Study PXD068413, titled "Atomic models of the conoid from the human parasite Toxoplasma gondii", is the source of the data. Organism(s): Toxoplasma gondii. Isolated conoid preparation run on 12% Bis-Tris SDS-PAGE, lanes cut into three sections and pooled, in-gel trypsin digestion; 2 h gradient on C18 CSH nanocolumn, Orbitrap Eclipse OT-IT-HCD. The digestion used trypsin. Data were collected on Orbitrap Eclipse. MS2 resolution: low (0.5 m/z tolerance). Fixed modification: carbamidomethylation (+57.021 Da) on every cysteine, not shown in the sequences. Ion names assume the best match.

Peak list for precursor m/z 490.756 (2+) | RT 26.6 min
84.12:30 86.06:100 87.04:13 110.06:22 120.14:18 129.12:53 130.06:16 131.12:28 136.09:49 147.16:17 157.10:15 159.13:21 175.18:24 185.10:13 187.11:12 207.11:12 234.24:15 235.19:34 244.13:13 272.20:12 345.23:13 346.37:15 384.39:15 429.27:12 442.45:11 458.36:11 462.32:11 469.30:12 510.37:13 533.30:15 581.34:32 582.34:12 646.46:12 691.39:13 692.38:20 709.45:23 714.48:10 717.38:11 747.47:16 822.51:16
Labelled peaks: 86.06 = immonium L/I | 120.14 = immonium F | 129.12 = y1-H2O | 131.12 = a2 | 147.16 = y1 | 159.13 = b2 | 234.24 = y2 | 272.20 = b3 | 345.23 = y3-H2O | 510.37 = y4 | 581.34 = y5 | 582.34 = y5 isotope | 691.39 = y6-H2O | 692.38 = y6-NH3 | 709.45 = y6 | 747.47 = b7 | 822.51 = y7
Best hit: SAIQAFESK (confidence 99%)
Modified residues: none | Calculated monoisotopic mass: 979.4975 Da | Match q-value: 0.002 | Protein: Poly [ADP-ribose] polymerase (TGME49_270840, S8GIX6) | Taxon: Toxoplasma gondii